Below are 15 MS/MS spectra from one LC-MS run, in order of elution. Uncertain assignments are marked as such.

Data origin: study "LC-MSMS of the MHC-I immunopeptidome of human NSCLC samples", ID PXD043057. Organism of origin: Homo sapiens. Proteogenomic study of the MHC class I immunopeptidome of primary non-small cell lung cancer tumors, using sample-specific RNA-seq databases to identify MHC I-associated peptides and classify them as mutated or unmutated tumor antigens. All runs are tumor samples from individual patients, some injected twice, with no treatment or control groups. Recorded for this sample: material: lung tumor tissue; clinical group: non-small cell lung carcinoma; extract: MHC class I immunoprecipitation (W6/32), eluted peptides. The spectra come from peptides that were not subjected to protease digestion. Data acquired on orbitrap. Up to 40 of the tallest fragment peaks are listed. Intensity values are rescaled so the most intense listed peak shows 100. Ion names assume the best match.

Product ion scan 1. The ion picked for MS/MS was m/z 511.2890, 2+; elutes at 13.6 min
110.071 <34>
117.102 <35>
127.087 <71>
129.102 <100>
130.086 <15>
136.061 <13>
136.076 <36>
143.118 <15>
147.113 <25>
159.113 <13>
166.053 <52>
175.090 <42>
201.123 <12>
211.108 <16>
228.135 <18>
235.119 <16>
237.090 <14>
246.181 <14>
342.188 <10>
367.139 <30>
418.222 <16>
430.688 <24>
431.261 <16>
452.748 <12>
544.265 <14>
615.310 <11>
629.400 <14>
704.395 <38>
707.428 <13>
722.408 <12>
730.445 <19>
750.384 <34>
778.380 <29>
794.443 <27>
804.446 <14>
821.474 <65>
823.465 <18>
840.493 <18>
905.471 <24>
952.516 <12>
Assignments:
166.053  y1
237.090  y2
794.443  y7
228.135  b2
730.445  y7-CH4SO
905.471  y8-NH3
452.748  y8-H2O^2+
211.108  b2-NH3
Best candidate: VQSKKLTAM(+15.99)
Conf.: very likely
Apparently also in the isolation window: AMNARPHKV, 2+, precursor 512.28. Ions: y2 246.181, b5 544.265, y6 707.428, b7 778.380, y7 821.474, y8 952.516

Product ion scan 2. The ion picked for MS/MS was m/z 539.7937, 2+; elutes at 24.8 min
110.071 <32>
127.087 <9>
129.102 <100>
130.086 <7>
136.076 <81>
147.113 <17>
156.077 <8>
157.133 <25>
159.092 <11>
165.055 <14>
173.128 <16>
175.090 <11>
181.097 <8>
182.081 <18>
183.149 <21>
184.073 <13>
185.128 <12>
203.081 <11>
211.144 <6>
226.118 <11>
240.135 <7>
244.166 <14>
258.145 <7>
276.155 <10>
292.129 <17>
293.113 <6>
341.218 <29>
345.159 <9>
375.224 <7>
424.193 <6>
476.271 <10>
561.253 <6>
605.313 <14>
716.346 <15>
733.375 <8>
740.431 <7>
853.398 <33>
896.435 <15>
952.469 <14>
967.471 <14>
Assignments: none made
Best candidate: unassigned

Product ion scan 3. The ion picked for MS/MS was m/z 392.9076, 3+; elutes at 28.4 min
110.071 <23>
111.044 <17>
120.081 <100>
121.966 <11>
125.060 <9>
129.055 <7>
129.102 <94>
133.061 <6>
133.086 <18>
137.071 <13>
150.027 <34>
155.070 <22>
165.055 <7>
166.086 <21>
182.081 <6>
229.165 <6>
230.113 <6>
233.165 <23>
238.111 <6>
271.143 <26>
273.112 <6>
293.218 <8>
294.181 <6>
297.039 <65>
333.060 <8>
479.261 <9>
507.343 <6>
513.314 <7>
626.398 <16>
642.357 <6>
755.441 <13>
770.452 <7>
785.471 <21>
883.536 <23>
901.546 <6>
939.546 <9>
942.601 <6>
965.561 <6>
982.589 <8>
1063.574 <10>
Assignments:
166.086  y1
294.181  y2
883.536  b7
513.314  internal-KRLD
120.081  F immonium
Best candidate: KLKRLDEKF
Conf.: likely

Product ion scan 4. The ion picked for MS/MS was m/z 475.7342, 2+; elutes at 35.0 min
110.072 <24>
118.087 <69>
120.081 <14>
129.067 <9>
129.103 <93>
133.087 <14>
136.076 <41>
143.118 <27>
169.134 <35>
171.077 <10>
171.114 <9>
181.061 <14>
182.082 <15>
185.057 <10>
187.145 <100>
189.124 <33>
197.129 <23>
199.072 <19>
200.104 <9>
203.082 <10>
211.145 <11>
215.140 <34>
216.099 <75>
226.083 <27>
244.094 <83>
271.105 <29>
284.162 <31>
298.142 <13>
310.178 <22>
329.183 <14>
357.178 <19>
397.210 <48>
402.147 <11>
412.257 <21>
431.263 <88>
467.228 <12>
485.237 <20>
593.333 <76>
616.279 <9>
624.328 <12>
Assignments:
118.087  y1
189.124  y2
215.140  b2
329.183  b3
171.114  y2-H2O
197.129  b2-H2O
485.237  b5-H2O
616.279  b6-H2O
187.145  a2
467.228  precursor-NH3^2+
Best candidate: TINSSMQAV
Conf.: likely

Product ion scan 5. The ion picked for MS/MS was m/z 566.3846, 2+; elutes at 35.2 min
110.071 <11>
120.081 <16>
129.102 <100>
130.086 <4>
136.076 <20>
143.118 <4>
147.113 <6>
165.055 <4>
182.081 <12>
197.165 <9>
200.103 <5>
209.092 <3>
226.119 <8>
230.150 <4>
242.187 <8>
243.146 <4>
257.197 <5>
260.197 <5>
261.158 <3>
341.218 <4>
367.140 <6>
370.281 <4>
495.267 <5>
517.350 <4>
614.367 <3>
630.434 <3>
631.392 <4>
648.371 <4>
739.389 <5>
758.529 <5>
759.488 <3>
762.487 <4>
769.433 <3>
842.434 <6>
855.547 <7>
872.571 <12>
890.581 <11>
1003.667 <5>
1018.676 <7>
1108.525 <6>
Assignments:
147.113  y1
762.487  y6
890.581  y7
1018.676  y8
242.187  b2
370.281  b3
517.350  b4
630.434  b5
129.102  y1-H2O
130.086  y1-NH3
257.197  y2-H2O
120.081  F immonium
Best candidate: LKKFLLNKK
Conf.: likely
Other contenders: KLKKFLNKL, long shot
The fragments do not clearly separate these candidates.

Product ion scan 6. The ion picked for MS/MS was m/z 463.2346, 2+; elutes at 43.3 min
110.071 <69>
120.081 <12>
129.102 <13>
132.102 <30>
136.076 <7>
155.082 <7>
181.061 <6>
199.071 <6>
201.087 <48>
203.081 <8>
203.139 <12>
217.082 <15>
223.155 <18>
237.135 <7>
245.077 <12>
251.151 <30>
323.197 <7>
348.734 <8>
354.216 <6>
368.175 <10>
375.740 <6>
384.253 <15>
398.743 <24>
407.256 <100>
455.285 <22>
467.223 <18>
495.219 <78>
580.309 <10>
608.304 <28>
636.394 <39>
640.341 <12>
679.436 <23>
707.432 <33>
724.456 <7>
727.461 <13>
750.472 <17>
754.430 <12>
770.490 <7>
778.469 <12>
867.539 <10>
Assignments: none made
Best candidate: unassigned

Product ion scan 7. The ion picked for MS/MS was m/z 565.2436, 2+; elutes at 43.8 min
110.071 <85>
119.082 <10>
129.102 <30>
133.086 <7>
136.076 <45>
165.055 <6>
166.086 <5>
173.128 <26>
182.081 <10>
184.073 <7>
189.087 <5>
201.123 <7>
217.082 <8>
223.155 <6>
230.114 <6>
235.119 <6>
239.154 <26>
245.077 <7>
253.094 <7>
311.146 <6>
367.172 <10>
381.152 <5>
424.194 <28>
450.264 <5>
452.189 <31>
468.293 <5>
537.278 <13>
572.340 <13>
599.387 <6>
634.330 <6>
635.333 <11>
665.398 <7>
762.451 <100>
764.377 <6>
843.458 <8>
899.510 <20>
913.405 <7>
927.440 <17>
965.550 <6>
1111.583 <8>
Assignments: none made
Best candidate: none found

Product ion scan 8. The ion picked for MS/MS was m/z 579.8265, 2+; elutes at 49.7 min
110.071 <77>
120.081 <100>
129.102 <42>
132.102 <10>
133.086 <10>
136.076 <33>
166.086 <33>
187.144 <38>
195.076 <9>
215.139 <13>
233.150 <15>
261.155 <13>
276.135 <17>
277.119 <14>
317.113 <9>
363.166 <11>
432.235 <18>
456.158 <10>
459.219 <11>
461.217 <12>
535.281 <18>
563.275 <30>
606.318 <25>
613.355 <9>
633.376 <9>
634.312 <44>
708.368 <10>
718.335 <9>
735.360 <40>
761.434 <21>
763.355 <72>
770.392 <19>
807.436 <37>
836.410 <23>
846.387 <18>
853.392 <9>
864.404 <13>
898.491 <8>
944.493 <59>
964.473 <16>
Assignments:
132.102  y1
233.150  y2
633.376  y5
761.434  y6
898.491  y7
215.139  y2-H2O
110.071  H immonium
120.081  F immonium
Best candidate: FLHQMIRTI
Conf.: near certain
Apparently also in the isolation window: RQFMAETQF, 2+, precursor 579.27. Ions: y1 166.086, b3 432.235, b4 563.275, b5 634.312, b6 763.355, b7 864.404

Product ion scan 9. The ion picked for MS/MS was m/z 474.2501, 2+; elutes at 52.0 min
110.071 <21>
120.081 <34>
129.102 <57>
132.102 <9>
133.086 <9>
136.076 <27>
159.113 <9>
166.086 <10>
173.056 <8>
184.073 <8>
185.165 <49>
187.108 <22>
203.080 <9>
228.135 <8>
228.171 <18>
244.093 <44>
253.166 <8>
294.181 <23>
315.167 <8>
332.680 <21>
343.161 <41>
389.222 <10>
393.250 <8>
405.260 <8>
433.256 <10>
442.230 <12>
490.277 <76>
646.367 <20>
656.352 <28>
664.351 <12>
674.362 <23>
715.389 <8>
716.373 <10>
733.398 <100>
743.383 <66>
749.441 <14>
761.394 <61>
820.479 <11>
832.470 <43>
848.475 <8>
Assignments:
674.362  y6
187.108  b2
442.230  b5
761.394  b7
743.383  b7-H2O
159.113  a2
733.398  a7
136.076  Y immonium
Best candidate: SVSPARYPA
Conf.: likely

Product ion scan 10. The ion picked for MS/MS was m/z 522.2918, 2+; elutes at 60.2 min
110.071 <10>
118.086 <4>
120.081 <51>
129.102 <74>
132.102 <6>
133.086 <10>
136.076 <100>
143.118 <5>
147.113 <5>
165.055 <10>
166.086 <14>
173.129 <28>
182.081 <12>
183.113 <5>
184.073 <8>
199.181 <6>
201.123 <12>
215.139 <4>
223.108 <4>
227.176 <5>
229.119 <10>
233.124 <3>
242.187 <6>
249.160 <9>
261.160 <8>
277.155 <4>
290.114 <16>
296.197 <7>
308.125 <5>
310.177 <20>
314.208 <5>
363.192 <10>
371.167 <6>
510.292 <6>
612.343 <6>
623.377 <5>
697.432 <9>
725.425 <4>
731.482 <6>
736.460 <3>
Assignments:
182.081  y1
310.177  y2
510.292  y4
623.377  y5
736.460  y6
308.125  b3
290.114  b3-H2O
296.197  internal-LIS-H2O
314.208  internal-LIS
136.076  Y immonium
Best candidate: GSYLISIKY
Conf.: very likely

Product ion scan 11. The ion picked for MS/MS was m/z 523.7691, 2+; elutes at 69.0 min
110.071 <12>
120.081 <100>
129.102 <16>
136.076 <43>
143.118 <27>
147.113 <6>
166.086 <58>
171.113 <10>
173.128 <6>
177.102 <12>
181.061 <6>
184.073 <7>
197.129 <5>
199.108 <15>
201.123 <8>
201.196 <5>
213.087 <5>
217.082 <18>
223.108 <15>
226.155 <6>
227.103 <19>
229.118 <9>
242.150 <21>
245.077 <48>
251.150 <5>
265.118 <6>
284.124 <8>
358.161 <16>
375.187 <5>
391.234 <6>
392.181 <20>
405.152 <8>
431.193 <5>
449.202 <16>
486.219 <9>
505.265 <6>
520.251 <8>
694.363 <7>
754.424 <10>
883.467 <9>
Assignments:
166.086  y1
754.424  y6
883.467  y7
520.251  b4
265.118  a2
120.081  F immonium
136.076  Y immonium
Best candidate: YEARIFTF
Conf.: likely

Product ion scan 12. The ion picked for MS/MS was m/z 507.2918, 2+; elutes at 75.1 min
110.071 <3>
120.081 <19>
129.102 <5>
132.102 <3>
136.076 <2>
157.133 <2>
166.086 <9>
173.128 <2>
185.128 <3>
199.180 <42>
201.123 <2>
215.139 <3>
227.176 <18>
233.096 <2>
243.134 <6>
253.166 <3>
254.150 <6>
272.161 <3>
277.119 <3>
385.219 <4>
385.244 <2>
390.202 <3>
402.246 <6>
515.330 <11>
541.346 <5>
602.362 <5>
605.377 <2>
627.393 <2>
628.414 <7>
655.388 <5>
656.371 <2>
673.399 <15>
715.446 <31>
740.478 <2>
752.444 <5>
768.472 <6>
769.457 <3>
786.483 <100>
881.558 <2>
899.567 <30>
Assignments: none made
Best candidate: no confident match
Seems to contain ions of: ILASLLRNL, 2+, precursor 506.83. Ions: y1 132.102, b2 227.176, b4 385.244, y3 402.246, y4 515.330, y5 628.414, y6 715.446, y7 786.483, b8 881.558, y8 899.567

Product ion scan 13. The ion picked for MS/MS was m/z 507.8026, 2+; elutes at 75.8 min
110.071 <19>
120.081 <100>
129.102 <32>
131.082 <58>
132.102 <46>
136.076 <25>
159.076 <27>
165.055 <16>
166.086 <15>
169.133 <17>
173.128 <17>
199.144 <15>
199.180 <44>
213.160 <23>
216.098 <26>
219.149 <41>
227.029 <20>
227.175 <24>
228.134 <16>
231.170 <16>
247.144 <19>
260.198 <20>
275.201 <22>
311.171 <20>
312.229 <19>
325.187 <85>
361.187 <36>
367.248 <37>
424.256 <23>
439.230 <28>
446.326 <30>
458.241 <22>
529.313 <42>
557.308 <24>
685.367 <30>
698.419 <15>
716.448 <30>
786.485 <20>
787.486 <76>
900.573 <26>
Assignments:
132.102  y1
231.170  y2
247.144  b2
361.187  b3
458.241  b4
557.308  b5
685.367  b6
213.160  y2-H2O
312.229  y3-H2O
219.149  a2
529.313  a5
311.171  internal-VNP
325.187  internal-PVQ
424.256  internal-PVQV
439.230  internal-NPVQ
120.081  F immonium
Best candidate: FVNPVQVVL
Conf.: near certain

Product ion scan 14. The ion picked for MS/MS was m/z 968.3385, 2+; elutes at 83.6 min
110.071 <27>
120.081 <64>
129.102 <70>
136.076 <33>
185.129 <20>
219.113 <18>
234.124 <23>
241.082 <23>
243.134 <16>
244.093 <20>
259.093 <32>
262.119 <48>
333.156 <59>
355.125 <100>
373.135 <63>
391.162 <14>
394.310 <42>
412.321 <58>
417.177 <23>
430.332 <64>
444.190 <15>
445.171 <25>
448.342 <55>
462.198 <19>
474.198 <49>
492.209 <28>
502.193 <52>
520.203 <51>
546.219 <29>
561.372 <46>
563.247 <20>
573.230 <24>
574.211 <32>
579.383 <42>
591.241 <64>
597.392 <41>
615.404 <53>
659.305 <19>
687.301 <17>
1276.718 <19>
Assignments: none made
Best candidate: unidentified

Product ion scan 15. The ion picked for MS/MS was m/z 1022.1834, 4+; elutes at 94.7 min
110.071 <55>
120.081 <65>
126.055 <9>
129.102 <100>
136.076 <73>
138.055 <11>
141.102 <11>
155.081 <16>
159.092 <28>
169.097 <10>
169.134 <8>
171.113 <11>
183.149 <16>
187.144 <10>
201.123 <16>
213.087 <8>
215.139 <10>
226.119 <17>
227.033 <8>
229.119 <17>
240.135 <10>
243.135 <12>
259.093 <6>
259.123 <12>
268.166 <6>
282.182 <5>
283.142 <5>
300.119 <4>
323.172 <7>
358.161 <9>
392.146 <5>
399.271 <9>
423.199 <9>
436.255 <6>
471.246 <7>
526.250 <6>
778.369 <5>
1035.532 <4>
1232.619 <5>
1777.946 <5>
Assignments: none made
Best candidate: unidentified